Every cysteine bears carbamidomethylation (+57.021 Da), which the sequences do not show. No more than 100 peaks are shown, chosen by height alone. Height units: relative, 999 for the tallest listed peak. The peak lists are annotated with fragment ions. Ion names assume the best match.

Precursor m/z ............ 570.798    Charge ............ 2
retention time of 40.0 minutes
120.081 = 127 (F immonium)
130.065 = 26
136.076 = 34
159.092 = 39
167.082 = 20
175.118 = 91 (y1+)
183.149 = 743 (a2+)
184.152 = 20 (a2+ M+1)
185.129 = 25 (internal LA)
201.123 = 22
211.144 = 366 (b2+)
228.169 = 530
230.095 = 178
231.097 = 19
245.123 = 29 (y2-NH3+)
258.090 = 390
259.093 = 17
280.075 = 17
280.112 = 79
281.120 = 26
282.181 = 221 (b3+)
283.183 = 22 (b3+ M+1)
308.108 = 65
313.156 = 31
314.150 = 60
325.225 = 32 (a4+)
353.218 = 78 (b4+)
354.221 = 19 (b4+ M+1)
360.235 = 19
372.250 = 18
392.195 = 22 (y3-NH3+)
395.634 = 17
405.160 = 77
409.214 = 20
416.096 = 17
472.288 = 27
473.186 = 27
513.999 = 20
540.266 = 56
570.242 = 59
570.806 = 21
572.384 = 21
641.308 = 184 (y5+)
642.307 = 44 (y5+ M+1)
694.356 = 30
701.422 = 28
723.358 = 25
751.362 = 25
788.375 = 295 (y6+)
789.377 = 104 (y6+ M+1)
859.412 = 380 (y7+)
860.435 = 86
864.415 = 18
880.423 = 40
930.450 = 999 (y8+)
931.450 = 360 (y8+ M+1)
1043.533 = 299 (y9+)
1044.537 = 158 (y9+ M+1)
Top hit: PLAAFTMFSR
Match confidence: 99%
Chemical formula: C53H81N13O13S | Calculated monoisotopic mass: 1139.5798 Da | Explained intensity: 68% | Backbone bonds with an ion: 6 of 9 | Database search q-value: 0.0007

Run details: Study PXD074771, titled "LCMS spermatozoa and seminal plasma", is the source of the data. Sample organism: Equus caballus. Sample details: material: spermatozoa (semen pellet). The enzyme used for digestion was trypsin. The instrument was Q Exactive HF, and the fragmentation method was HCD.